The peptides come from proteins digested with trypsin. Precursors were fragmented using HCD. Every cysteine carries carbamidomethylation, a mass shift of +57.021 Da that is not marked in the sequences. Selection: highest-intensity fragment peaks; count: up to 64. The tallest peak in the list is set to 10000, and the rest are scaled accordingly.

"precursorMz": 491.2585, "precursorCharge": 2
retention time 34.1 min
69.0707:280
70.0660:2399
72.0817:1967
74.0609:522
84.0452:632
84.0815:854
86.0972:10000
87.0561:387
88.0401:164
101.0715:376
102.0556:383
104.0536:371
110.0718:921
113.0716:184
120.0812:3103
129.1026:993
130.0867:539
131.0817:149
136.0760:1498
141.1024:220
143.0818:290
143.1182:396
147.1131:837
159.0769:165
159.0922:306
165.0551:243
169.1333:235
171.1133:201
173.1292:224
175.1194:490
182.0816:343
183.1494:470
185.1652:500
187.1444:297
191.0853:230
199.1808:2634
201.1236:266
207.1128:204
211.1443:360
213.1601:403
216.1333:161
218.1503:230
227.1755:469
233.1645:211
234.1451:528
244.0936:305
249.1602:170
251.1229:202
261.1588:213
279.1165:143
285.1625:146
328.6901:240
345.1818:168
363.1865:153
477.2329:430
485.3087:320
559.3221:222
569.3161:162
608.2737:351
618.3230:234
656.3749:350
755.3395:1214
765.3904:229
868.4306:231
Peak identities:
| m/z | ion |
|---|---|
| 86.10 | imm. L/I |
| 120.08 | imm. F |
| 199.18 | a2 |
| 755.34 | y6 |
| 129.10 | y1-H2O |
| 84.08 | imm. K-NH3 |
| 147.11 | y1 |
| 84.05 | imm. E-H2O |
| 130.09 | y1-NH3 |
| 234.15 | y2 |
| 227.18 | b2 |
| 477.23 | y4 |
| 87.06 | imm. N |
| 102.06 | imm. E |
| 104.05 | imm. M |
| 608.27 | y5 |
| 244.09 | internal NE |
| 868.43 | y7 |
| 261.16 | internal IF |
| 233.16 | internal IF-CO |
| 251.12 | internal FM-CO |
| 345.18 | y3-H2O |
| 216.13 | y2-H2O |
| 363.19 | y3 |
| 279.12 | internal FM |
Best hit: IIFMNESK
Certainty: high
Other candidates: none found
Modifications: none; Elemental formula: C44H72N10O13S; Theoretical neutral mass: 980.5001 Da; Error: +2.4 ppm; Neutral mass: 980.502 Da; Order taken from the database: none